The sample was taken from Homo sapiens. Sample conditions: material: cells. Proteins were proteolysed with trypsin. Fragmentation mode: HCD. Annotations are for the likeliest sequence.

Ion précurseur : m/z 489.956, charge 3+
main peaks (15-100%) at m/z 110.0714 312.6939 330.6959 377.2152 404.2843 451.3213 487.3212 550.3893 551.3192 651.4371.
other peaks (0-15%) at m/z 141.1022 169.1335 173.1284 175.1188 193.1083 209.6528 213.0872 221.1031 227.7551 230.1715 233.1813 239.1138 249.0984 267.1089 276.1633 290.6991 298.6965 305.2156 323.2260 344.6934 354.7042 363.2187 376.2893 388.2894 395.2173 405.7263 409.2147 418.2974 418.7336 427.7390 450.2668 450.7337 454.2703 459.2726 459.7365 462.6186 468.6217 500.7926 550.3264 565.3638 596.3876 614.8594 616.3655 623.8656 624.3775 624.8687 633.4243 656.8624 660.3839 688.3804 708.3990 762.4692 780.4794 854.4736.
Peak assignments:
immonium H 110.0714
y1 451.3213
b2-CH4SO 487.3212
b2 551.3192
b1 404.2843
y3 651.4371
y2 550.3893
b3 2+ 344.6934
a1 376.2893
y4 780.4794
b4 2+ 409.2147
cleaved tag 305.2156
b3-CH4SO 624.3775
b5-H2O 2+ 450.7337
internal HE 267.1089
y5 2+ 459.2726
y4-H2O 762.4692
b3 688.3804
b5 2+ 459.7365
internal HE-CO 239.1138
internal HE-H2O 249.0984
a3 660.3839
b5-CH4SO 854.4736
precursor-CH4SO 3+ 468.6217
y5-H2O 2+ 450.2668
y3-H2O 633.4243
Rank 1: [TMTpro]-VM[Oxidation]HETVK[TMTpro] [near certain, 99%]
Formula: C52[13C]14H112N12[15N]4O18S
Calculated monoisotopic mass: 1466.8412 Da
Intensity explained: 68%
Cleavages seen: 6 of 6
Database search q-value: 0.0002
Protein: Hexokinase-2 (HK2, P52789)
Protein positions: 874-880
Protein's organism: Homo sapiens
Measured neutral mass: 1466.846 Da
Order not fixed by the main ion series: none